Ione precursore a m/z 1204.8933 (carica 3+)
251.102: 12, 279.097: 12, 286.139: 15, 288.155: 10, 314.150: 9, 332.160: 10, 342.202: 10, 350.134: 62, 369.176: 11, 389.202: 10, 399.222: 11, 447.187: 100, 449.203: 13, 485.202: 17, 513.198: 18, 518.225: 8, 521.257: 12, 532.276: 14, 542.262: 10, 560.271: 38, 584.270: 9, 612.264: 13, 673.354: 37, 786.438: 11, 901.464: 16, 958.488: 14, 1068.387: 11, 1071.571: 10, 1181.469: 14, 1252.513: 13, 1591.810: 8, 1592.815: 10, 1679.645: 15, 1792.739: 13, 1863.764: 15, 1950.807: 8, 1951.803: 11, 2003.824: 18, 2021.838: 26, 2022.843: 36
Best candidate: YADYVSDGYYHESELASAPSFDIIIDGITSVTN (0.90)
Molecular formula: C162H234N36O58; Calculated mass: 3611.6468 Da; Bond coverage: 9 of 32; Precursor neutral mass: 3611.658 Da; Order not shown by the fragments: Y1-D3, S6-E14, P19-I28, T29-N33
Peak labels: 521.257 (y5), 1591.810 (y15), 350.134 (b3), 513.198 (b4), 612.264 (b5), 1679.645 (b14), 1792.739 (b15), 1863.764 (b16), 1950.807 (b17), 2021.838 (b18), 673.354 (y7-18), 901.464 (y9-18), 2003.824 (b18-18), 485.202 (a4), 584.270 (a5), 286.139 (internal IDG), 288.155 (internal TSV), 314.150 (internal PSF-18), 332.160 (internal PSF), 342.202 (internal DII), 389.202 (internal TSVT), 399.222 (internal IIDG), 447.187 (internal PSFD), 449.203 (internal ADYV), 560.271 (internal PSFDI), 1592.815 (y15 iso1), 1951.803 (b17 iso1), 2022.843 (b18 iso1)

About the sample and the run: In terms of species, the sample is from Roseburia intestinalis L1-82. For digestion, trypsin was used. Run on Q Exactive, fragmented with HCD.